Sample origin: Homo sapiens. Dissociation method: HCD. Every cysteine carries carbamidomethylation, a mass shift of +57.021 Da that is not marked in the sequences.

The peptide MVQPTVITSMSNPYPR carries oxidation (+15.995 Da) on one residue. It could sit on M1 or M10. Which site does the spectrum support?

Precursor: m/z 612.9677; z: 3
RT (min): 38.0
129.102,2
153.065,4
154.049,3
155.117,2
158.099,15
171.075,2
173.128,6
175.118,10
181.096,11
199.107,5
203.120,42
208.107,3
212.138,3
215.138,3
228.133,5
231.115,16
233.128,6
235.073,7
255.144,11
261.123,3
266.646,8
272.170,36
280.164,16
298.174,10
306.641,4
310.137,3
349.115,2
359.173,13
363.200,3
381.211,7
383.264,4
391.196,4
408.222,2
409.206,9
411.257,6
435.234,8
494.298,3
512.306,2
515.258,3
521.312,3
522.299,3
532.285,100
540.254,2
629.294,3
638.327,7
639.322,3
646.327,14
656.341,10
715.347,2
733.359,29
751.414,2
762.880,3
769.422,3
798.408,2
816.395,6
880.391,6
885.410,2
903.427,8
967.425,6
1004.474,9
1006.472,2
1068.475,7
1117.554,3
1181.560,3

Site: M10. Peptide: MVQPTVITSM[+15.9949]SNPYPR. With the modification on M10 there is a fit to b2 at 231.115, b3 at 359.173 and b6 at 656.341; with it on M1 there is not.

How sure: 99%
Peak assignments: 175.118 y1 | 181.096 internal-PT-H2O | 199.107 internal-PT | 203.120 a2 | 215.138 internal-IT | 228.133 internal-VQ | 231.115 b2 | 233.128 internal-PY-CO | 235.073 internal-SM[+15.9949] | 255.144 y2-NH3 | 261.123 internal-PY | 266.646 y4^2 | 272.170 y2 | 280.164 internal-PTV-H2O | 298.174 internal-PTV | 349.115 internal-M[+15.9949]SN | 359.173 b3 | 411.257 internal-PTVI | 435.234 y3 | 512.306 internal-PTVIT | 515.258 y4-NH3 | 532.285 y4 | 638.327 b6-H2O | 646.327 y5 | 656.341 b6 | 715.347 y6-H2O | 733.359 y6 | 751.414 b7-H2O | 769.422 b7 | 816.395 y7-CH4SO | 880.391 y7 | 903.427 y8-CH4SO | 967.425 y8 | 1004.474 y9-CH4SO | 1068.475 y9 | 1117.554 y10-CH4SO | 1181.560 y10